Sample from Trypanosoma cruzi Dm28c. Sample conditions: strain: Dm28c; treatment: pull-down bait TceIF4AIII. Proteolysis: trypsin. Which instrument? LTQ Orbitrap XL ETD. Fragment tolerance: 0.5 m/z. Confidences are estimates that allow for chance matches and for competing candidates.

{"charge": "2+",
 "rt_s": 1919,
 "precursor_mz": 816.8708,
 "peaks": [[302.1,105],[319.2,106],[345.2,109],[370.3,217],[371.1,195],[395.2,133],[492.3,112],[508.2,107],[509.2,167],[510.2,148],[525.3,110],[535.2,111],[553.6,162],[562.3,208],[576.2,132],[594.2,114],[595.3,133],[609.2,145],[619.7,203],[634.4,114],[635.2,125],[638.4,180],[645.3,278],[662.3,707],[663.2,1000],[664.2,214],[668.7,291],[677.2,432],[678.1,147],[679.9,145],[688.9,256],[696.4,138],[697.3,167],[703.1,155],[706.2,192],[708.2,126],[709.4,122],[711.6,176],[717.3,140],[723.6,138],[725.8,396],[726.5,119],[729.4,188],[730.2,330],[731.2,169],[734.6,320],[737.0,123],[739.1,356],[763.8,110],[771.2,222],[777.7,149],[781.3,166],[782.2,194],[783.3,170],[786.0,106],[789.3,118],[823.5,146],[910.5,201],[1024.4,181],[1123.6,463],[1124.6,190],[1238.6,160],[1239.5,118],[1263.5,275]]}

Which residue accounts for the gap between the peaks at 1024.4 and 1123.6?
The match is valine (V): gap 99.2, residue mass 99.1.

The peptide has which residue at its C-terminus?
Phenylalanine, F.

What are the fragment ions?
370.3  b4
395.2  y4
510.2  y5
595.3  b6
609.2  y6
677.2  b13++
709.4  b7
734.6  b15++
739.1  y14++
823.5  b8
910.5  b9
1024.4  b10
1123.6  b11
1124.6  b11 M+1
1238.6  b12
1239.5  b12 M+1
1263.5  y12

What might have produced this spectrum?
{"GVGRPQNNSNVDDGGF": 0.99}

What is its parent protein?
RNA helicase (DED1, V5BCZ2), residues 400 to 415.

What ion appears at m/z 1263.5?
It is y12 at m/z 1263.5: the last 12 residues (PQNNSNVDDGGF), charge 1+.